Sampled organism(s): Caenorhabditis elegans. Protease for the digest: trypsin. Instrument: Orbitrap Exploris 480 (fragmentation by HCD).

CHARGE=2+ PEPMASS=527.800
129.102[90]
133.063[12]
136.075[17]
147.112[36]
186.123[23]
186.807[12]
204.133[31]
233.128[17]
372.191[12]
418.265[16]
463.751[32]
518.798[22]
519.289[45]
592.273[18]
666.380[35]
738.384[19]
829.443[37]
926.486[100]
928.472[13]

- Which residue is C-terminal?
  K, that is, lysine.

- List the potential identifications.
  KPYTFTLGK
Estimated confidence: 0.99

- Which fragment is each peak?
  147.112 y1; 204.133 y2; 418.265 y4; 666.380 y6; 829.443 y7; 463.751 y8²⁺; 738.384 b6; 129.102 y1-H2O; 186.123 y2-H2O; 372.191 b3-NH3; 518.798 p-H2O²⁺; 519.289 p-NH3²⁺; 136.075 Y immonium